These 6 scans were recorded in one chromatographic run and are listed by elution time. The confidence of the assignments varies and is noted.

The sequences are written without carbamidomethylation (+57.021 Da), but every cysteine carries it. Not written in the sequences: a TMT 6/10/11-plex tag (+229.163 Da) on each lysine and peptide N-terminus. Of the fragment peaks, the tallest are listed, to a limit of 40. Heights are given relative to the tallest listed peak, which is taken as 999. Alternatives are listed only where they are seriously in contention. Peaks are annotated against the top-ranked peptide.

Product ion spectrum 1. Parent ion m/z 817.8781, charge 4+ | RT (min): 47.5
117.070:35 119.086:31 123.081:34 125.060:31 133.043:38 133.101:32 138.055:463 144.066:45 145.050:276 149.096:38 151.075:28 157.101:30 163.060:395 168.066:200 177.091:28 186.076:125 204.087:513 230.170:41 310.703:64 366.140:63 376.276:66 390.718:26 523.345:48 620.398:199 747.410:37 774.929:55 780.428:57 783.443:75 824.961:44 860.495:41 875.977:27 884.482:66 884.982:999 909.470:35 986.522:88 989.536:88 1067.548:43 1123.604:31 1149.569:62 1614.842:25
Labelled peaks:
376.276: y1
523.345: y2
620.398: y3
310.703: y3++
780.428: y4
390.718: y4++
909.470: y5
1123.604: y7
138.055: HexNAc fragment
144.066: HexNAc fragment
168.066: HexNAc-2H2O
186.076: HexNAc-H2O
204.087: HexNAc
366.140: HexHexNAc
783.443: Y0++
884.982: Y1++
986.522: Y2++
1067.548: Y3++
133.043: C(cam) immonium
230.170: tag ion
Leading candidate: NVTIECPFK plus an N-glycan near 1703 Da; its composition is open
Estimated confidence: very likely
Other possibilities: none

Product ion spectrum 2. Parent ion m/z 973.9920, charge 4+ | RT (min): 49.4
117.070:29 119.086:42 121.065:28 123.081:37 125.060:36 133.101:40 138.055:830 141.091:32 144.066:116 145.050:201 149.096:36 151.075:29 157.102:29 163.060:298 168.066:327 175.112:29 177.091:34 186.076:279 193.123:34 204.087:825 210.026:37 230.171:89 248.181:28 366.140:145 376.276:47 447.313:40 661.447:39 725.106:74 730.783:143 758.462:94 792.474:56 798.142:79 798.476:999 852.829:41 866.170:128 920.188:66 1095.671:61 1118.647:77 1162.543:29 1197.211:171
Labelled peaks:
376.276: y1
447.313: y2
661.447: y4
138.055: HexNAc fragment
144.066: HexNAc fragment
168.066: HexNAc-2H2O
186.076: HexNAc-H2O
204.087: HexNAc
366.140: HexHexNAc
730.783: Y0+++
798.476: Y1+++
866.170: Y2+++
920.188: Y3+++
1095.671: Y0++
1197.211: Y1++
230.171: tag ion
Leading candidate: ELGLESSKNLTLAK plus an N-glycan near 1703 Da; its composition is open
Estimated confidence: very likely
Other possibilities: none

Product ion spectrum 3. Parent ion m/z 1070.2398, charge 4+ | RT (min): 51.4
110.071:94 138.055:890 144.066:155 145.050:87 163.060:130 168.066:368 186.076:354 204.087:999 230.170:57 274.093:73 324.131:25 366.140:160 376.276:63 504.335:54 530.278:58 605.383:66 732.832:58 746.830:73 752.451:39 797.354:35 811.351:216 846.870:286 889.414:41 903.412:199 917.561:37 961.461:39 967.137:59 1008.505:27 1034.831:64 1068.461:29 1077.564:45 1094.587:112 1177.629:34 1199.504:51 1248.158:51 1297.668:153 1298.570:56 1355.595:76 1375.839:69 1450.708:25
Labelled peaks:
376.276: y1
504.335: y2
605.383: y3
752.451: y4
1094.587: y7
530.278: b3
1068.461: b7
1199.504: b8
1298.570: b9
1355.595: b10
746.830: b11++
811.351: b12++
846.870: b13++
903.412: b14++
1077.564: y7-NH3
138.055: HexNAc fragment
144.066: HexNAc fragment
168.066: HexNAc-2H2O
186.076: HexNAc-H2O
204.087: HexNAc
366.140: HexHexNAc
967.137: Y0+++
1034.831: Y1+++
324.131: internal-GHE
110.071: H immonium
230.170: tag ion
Leading candidate: QGDQYSCMVGHEALPMNFTQK, glycosylated (about 1379 Da of glycan, composition uncertain)
Estimated confidence: very likely
Other possibilities: none

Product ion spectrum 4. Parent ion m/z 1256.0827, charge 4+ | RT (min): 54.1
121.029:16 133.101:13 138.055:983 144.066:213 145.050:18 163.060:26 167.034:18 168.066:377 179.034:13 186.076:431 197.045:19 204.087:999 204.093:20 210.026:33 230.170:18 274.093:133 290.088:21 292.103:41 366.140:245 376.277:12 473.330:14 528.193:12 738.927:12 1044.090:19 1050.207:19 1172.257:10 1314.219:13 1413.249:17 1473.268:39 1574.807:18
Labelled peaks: nothing assigned
Leading candidate: unassigned

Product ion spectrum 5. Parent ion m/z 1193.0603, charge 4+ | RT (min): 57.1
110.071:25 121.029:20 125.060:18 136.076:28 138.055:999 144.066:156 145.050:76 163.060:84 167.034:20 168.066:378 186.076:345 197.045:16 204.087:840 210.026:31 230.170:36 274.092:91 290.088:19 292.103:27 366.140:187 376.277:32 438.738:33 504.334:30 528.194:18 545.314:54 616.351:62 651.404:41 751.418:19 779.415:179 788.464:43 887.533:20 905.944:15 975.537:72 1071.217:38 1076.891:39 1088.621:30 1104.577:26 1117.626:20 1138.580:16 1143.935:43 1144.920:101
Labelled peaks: nothing assigned
Leading candidate: unknown

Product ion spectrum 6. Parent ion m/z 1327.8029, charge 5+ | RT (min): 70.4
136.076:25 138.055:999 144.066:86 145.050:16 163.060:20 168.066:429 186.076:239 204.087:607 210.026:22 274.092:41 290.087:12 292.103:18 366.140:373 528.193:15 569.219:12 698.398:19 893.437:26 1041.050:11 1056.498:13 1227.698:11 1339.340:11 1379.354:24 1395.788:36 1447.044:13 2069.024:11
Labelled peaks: nothing assigned
Leading candidate: not identified

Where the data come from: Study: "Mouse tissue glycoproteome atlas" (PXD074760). Material from Mus musculus was analysed. The sample: strain: C57BL/6N; material: small intestine; extract: glycopeptide enriched (ZIC-HILIC); sex: 5 male and 5 female mice plus pooled reference in one TMT set. Proteins were subjected to digestion with trypsin. Spectra from Orbitrap Exploris 240, fragmentation method HCD.